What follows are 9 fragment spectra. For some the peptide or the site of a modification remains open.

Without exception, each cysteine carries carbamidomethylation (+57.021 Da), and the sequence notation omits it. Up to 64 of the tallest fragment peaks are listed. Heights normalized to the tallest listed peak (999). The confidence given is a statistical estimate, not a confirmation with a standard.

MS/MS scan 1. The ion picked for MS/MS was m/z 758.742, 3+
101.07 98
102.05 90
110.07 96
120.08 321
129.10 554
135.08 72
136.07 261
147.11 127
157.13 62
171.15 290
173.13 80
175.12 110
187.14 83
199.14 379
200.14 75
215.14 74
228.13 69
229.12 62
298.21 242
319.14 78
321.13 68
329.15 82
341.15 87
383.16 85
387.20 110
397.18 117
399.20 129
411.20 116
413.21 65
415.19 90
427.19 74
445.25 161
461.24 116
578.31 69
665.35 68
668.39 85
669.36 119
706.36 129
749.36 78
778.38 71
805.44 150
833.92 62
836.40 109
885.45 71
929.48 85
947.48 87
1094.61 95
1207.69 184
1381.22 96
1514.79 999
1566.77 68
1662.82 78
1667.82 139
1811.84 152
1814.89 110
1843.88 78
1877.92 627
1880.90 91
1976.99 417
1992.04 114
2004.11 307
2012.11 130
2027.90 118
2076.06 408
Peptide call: VVVVGDQSAGKTSVLEM(+15.99)IAQAR
Conf.: 90%
Explained intensity: 30%
Peak identities: 101.07 imm. Q, 102.05 imm. E, 171.15 a_2, 175.12 y_1, 199.14 b_2, 298.21 b_3, 445.25 y_4, 929.48 y_8-H2O, 947.48 y_8, 1877.92 y_18, 1976.99 y_19, 2076.06 y_20

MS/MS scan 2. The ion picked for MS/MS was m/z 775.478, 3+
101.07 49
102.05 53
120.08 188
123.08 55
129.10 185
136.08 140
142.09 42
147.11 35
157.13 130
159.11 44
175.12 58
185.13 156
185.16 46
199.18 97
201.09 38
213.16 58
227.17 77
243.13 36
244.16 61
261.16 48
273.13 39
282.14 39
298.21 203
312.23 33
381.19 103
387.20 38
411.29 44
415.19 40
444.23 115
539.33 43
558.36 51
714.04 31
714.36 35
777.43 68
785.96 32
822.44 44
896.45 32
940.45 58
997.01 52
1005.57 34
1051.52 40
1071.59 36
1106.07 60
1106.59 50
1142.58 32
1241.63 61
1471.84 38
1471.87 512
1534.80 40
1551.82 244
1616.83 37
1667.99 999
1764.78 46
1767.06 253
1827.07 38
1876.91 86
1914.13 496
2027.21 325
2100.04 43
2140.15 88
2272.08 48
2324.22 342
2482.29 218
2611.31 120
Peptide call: AIIIFVPVPQLKSFQKIQVR
Conf.: 90%
Explained intensity: 53% | Source protein: Small ribosomal subunit protein eS7 (RPS7, P62081)
Peak identities: 101.07 imm. Q, 120.08 imm. F, 157.13 a_2, 175.12 y_1, 185.13 b_2, 199.18 internal II-CO, 227.17 internal II, 261.16 internal IF, 298.21 b_3, 411.29 b_4, 558.36 b_5, 1471.87 y_12, 1667.99 y_14, 1767.06 y_15, 1914.13 y_16, 2027.21 y_17

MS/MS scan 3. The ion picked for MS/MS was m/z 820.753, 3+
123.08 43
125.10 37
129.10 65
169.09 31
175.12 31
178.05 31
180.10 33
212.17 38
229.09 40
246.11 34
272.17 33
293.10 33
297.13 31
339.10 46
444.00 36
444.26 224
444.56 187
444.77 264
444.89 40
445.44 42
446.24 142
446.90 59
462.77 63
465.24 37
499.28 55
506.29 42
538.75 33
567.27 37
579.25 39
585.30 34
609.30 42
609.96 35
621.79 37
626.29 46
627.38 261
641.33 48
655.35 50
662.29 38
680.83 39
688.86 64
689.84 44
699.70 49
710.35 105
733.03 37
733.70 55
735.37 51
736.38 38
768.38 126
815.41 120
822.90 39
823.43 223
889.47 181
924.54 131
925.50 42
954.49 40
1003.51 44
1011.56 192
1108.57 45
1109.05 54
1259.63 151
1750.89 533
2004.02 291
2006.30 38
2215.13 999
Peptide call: TGSPGGPGVGGSPGGGAAGASPSLPPSAKK
Conf.: 60%
Peak identities: 129.10 y_1-H2O, 246.11 b_3, 462.77 y_9++, 465.24 internal PGGPGV, 506.29 y_10++, 627.38 y_6, 710.35 b_9, 924.54 y_9, 925.50 y_22++, 1011.56 y_10, 1750.89 y_21, 2004.02 y_24, 2215.13 y_27

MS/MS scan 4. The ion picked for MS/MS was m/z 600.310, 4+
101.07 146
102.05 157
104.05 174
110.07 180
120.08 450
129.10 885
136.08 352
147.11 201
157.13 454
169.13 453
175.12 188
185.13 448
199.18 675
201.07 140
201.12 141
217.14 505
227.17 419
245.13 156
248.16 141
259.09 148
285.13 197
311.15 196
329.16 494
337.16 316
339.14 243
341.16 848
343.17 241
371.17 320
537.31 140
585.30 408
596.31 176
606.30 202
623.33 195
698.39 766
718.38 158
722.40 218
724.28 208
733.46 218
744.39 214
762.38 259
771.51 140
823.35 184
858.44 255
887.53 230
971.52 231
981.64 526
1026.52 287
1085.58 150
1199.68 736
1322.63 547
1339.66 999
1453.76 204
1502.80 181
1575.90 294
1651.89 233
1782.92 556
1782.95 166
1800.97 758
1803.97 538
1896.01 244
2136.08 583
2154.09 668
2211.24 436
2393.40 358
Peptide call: LMEEIMSEKENKTIVFVETK
Conf.: 90%
Explained intensity: 26%
Peak identities: 102.05 imm. E, 104.05 imm. M, 120.08 imm. F, 129.10 y_1-H2O, 147.11 y_1, 217.14 a_2, 245.13 b_2, 248.16 y_2, 623.33 y_5, 722.40 y_6, 762.38 y_19+++, 1651.89 y_14, 1782.92 y_15, 1896.01 y_16, 2136.08 y_18-H2O, 2154.09 y_18

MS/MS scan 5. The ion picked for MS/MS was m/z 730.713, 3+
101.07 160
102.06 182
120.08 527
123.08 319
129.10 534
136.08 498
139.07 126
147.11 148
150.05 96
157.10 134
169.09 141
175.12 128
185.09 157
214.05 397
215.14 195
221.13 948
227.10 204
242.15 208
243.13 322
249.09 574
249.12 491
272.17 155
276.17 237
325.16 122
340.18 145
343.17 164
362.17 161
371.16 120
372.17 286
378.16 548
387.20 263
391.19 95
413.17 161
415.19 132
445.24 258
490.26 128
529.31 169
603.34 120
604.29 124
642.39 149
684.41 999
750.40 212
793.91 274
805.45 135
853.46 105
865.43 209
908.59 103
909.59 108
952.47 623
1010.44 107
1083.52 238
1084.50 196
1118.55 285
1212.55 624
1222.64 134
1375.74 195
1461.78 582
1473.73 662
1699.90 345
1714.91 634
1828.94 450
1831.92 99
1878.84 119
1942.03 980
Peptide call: TM(+15.99)LELINQLDGFDPRGNIK
Conf.: 90%
Explained intensity: 36%
Peak identities: 101.07 imm. Q, 102.06 imm. E, 120.08 imm. F, 129.10 y_1-H2O, 147.11 y_1, 185.09 b_2-CH4SO, 249.09 b_2, 362.17 b_3, 604.29 b_5, 684.41 y_6, 793.91 y_14++, 1118.55 y_10, 1473.73 y_13, 1699.90 y_15, 1828.94 y_16, 1942.03 y_17

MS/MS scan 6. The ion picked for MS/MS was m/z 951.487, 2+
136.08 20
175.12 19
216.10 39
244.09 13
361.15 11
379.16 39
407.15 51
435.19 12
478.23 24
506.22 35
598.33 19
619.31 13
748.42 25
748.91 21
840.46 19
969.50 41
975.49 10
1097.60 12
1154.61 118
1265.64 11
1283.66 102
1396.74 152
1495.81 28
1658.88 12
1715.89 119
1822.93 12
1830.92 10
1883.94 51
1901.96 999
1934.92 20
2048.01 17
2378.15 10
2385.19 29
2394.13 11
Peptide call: ADGYVLEGKELEFYLR
Conf.: 99%
Explained intensity: 90% | Source protein: Small ribosomal subunit protein eS8 (RPS8, P62241)
Peak identities: 136.08 imm. Y, 175.12 y_1, 216.10 a_3, 244.09 b_3, 379.16 a_4, 407.15 b_4, 435.19 internal DGYV, 478.23 a_5, 506.22 b_5, 598.33 y_4, 619.31 b_6, 840.46 y_6, 969.50 y_7, 1097.60 y_8, 1154.61 y_9, 1265.64 y_10-H2O, 1283.66 y_10, 1396.74 y_11, 1495.81 y_12, 1658.88 y_13, 1715.89 y_14, 1830.92 y_15, 1901.96 precursor

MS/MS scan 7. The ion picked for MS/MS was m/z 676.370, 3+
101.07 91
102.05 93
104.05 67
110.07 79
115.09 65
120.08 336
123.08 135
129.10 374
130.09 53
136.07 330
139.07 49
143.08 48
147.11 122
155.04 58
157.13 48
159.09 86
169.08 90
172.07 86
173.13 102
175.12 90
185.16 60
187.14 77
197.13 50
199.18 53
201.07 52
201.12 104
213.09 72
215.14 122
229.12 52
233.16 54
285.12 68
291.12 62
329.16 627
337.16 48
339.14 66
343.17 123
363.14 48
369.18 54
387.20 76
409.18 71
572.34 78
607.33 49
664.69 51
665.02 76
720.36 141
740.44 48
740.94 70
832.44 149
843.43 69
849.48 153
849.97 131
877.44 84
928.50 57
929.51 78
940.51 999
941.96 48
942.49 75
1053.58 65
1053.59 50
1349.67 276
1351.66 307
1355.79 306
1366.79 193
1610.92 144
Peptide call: GNGTSMISLIIPPKDQISR
Conf.: 90%
Explained intensity: 26%
Peak identities: 101.07 imm. Q, 104.05 imm. M, 155.04 b_2-NH3, 172.07 b_2, 175.12 y_1, 740.44 y_13++, 740.94 y_13++ iso1, 849.48 y_15++, 928.50 y_17++, 940.51 y_8, 1053.59 y_9, 1366.79 y_12, 1610.92 y_14

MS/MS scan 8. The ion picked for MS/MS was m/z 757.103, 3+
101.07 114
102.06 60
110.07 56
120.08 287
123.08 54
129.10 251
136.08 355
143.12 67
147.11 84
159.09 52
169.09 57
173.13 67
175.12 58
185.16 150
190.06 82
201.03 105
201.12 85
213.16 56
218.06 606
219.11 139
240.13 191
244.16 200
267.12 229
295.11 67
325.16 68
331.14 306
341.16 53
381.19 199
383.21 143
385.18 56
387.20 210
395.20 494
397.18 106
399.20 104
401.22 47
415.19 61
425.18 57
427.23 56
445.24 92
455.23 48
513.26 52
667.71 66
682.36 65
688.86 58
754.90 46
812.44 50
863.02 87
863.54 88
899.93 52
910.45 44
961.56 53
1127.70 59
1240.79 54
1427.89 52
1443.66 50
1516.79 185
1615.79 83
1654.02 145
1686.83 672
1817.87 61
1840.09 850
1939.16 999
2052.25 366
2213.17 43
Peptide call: GCIVDANLSVLNLVIVKKGEK
Conf.: 90%
Explained intensity: 41%
Peak identities: 102.06 imm. E, 129.10 y_1-H2O, 147.11 y_1, 190.06 a_2, 218.06 b_2, 331.14 b_3, 863.02 y_16++, 961.56 y_18-NH3++, 1127.70 y_10, 1240.79 y_11, 1654.02 y_15, 1840.09 y_17, 1939.16 y_18, 2052.25 y_19

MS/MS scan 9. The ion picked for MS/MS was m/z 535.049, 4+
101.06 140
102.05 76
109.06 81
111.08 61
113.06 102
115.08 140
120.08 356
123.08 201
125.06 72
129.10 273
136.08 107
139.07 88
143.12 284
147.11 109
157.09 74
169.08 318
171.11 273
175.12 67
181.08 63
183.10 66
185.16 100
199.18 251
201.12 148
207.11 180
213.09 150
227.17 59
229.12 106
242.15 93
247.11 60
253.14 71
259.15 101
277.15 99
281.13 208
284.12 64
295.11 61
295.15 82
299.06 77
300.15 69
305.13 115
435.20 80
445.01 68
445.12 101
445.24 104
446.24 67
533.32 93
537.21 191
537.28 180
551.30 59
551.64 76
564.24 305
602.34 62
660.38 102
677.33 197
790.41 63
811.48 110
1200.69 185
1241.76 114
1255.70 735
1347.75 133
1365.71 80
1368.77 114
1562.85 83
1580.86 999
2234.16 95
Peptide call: SKVFIKAPESLFLLEEMR
Conf.: 90%
Explained intensity: 17%
Peak identities: 102.05 imm. E, 120.08 imm. F, 175.12 y_1, 435.20 y_3, 445.24 b_4-NH3, 564.24 y_4, 677.33 y_5, 790.41 y_6, 1200.69 b_11, 1347.75 b_12

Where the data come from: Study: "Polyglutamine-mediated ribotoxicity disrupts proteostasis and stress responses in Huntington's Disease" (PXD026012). Species in the dataset: Homo sapiens and Mus musculus. Polysome or detergent-resistant aggregate proteins precipitated with methanol-chloroform, reduced, alkylated and trypsin digested in urea. Peptides were separated by nanoLC on a C18 EASY-Spray column and analysed by data-dependent MS/MS on a Q Exactive Plus or Orbitrap Elite. Cleavage enzyme: trypsin. The peak lists were processed by MaxQuant, which moves fragments of known charge to their 1+ m/z.